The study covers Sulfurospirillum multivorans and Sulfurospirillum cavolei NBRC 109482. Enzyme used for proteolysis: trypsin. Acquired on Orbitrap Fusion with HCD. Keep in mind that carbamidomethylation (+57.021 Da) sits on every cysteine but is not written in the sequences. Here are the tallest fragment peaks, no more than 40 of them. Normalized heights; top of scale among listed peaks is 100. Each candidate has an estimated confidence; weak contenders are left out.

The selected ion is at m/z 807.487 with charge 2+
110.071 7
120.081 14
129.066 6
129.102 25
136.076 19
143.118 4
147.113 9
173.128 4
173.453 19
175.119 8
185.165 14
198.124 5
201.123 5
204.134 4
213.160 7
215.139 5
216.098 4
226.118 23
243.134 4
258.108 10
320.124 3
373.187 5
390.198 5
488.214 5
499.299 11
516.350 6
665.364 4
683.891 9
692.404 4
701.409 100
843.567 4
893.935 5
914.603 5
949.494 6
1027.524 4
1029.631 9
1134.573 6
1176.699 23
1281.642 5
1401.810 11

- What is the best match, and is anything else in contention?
  VIPQFDATLLGALKK (99%)

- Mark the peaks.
  y1	147.113
y5	516.350
y8	843.567
y9	914.603
y10	1029.631
y11	1176.699
y13	1401.810
y13²⁺	701.409
b2	213.160
y1-H2O	129.102
y13-H2O²⁺	692.404
a2	185.165
internal GA	129.066
internal PQ-CO	198.124
internal TL	215.139
internal PQ	226.118
internal PQF	373.187
internal PQFD	488.214
Imm-F	120.081

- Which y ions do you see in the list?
  y1, y5, y8, y9, y10, y11 and y13.

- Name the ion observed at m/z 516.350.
  The annotation at m/z 516.350 is y5, which stands for the last 5 residues (GALKK), charge 1+.

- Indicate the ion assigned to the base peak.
  The m/z 701.409 peak is y13²⁺, meaning the last 13 residues (PQFDATLLGALKK), charge 2+.

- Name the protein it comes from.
  Dynamin-like domain-containing protein (SMUL_0554, A0AA86AJT5, Sulfurospirillum multivorans), residues 18 to 32.